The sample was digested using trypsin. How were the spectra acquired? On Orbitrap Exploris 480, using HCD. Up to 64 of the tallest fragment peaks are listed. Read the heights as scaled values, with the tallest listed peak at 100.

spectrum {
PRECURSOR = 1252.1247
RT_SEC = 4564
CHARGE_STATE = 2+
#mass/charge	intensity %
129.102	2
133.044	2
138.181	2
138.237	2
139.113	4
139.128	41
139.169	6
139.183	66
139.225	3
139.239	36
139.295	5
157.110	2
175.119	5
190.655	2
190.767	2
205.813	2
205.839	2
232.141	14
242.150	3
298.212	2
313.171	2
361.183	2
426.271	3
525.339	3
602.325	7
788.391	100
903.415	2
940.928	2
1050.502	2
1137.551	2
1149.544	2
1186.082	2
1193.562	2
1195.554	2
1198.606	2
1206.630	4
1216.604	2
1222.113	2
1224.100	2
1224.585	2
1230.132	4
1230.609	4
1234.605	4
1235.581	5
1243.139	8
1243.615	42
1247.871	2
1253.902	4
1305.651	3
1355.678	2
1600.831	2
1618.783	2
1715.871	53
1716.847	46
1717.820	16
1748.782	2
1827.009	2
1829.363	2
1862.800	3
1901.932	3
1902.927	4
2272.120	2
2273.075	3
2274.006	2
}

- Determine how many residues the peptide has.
  Peptide length = 22 residues.

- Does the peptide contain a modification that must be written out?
  Yes. Modification entry: carbamidomethylation on C8.

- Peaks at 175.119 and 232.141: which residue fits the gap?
  The spacing comes out at 57.022. That corresponds to glycine (G), residue mass 57.021.

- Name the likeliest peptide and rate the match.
  * ALIQVVNC[Carbamidomethyl]NGERVFDGELQEGR, high, 99%

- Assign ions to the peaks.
  175.119: y1 | 232.141: y2 | 361.183: y3 | 602.325: y5 | 788.391: y7 | 903.415: y8 | 1149.544: y10 | 1305.651: y11 | 1216.604: y21++ | 298.212: b3 | 426.271: b4 | 525.339: b5 | 1600.831: b14 | 1715.871: b15 | 1901.932: b17 | 2272.120: b20 | 157.110: y1-H2O | 1748.782: y15-NH3 | 1862.800: y16-NH3 | 1243.615: parent-NH3++ | 242.150: internal IQ | 133.044: C(cam) immonium | 1902.927: b17 M+1

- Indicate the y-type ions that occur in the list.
  y1, y2, y3, y5, y7, y8, y10, y11 and y21.

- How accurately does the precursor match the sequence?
  We calculate m/z 1252.1215, so the error is +2.5 ppm.